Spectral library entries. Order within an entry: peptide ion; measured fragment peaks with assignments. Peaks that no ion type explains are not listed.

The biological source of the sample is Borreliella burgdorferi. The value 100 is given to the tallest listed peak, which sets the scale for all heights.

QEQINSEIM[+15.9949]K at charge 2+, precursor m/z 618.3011
369.141 / 100 <b3-NH3>
737.351 / 80 <y6>
294.148 / 59 <y2>
101.071 / 58 <a1>
673.352 / 56 <y6-CH4SO>
811.359 / 47 <b7-H2O>
129.102 / 43 <y1-H2O>
241.082 / 41 <b2-NH3>
850.435 / 38 <y7>
623.307 / 37 <y5>
86.097 / 37 <Imm-L/I>
258.109 / 37 <b2>
147.113 / 35 <y1>
786.437 / 34 <y7-CH4SO>
215.139 / 34 <internal-EI-CO>
609.296 / 30 <precursor-H2O(2+)>
240.098 / 29 <b2-H2O>
924.443 / 29 <b8-H2O>
230.114 / 27 <a2>
230.150 / 26 <y2-CH4SO>
407.233 / 26 <y3>
243.134 / 24 <internal-EI>
978.493 / 22 <y8>
368.157 / 20 <b3-H2O>
914.496 / 20 <y8-CH4SO>
386.168 / 19 <b3>
559.310 / 19 <y5-CH4SO>
961.468 / 17 <y8-NH3>
Conf.: 99%

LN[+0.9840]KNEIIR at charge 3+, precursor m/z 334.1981
86.097 / 100 <Imm-L/I>
288.204 / 99 <y2>
201.124 / 57 <a2>
175.119 / 56 <y1>
84.081 / 42 <Imm-K-NH3>
644.374 / 32 <y5>
401.288 / 22 <y3>
102.055 / 13 <Imm-E>
271.177 / 12 <y2-NH3>
530.331 / 11 <y4>
471.258 / 9 <b4>
84.045 / 7 <Imm-E-H2O>
158.093 / 7 <y1-NH3>
512.321 / 7 <y4-H2O>
244.094 / 7 <internal-NE>
354.178 / 6 <internal-KNE-H2O>
600.301 / 6 <b5>
627.349 / 6 <y5-NH3>
386.739 / 6 <y6(2+)>
378.227 / 6 <y6-NH3(2+)>
772.470 / 5 <y6>
372.189 / 5 <internal-KNE>
453.247 / 4 <b4-H2O>
357.178 / 4 <internal-NEI>
582.290 / 4 <b5-H2O>
243.146 / 3 <internal-KN>
Conf.: 99%